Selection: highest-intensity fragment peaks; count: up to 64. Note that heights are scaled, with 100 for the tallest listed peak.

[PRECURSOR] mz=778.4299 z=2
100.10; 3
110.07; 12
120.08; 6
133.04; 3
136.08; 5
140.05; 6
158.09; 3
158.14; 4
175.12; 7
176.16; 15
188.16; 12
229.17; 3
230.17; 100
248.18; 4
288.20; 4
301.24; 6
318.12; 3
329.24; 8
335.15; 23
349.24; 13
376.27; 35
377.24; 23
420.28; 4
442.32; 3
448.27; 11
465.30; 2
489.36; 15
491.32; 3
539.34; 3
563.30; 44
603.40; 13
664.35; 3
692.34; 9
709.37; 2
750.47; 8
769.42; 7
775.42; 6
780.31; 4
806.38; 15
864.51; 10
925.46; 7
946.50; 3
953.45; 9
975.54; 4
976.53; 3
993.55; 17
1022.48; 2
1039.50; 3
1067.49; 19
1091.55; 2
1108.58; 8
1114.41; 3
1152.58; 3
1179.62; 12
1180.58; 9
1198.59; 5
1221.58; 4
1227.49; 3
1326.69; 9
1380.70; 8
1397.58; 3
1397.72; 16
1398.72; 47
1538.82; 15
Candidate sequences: {"[TMT6plex]-FADENFNLK[TMT6plex]": "very high"}
PTMs: a TMT 6/10/11-plex tag on the N-terminus and a TMT 6/10/11-plex tag on K9
Monoisotopic mass: 1554.8448 Da
Error: +0.3 ppm
Intensity explained: 61%
Cleavages seen: 8 of 8
Organism: Nematostella vectensis
Residues the ladder does not order: none
Peak assignments:
y1 +K[TMT6plex] 376.27
y2 +L 489.36
y3 +N 603.40
y4 +F 750.47
y5 +N 864.51
y6 +E 993.55
y7 +D 1108.58
y8 +A 1179.62
b1 +[TMT6plex]-F 377.24
b2 +A 448.27
b3 +D 563.30
b4 +E 692.34
b5 +N 806.38
b6 +F 953.45
b7 +N 1067.49
b8 +L 1180.58
y6-H2O 975.54
y6-NH3 976.53
y7-NH3 1091.55
a1 349.24
a2 420.28
a4 664.35
a6 925.46
a7 1039.50
a8 1152.58
p-H2O++ 769.42
Imm-F 120.08
intact tag 230.17

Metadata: Sampled organism(s): Nematostella vectensis. Experimental condition: material: decellularized mesoglea (extracellular matrix). The sample was digested using trypsin. The instrument in this experiment was Q Exactive.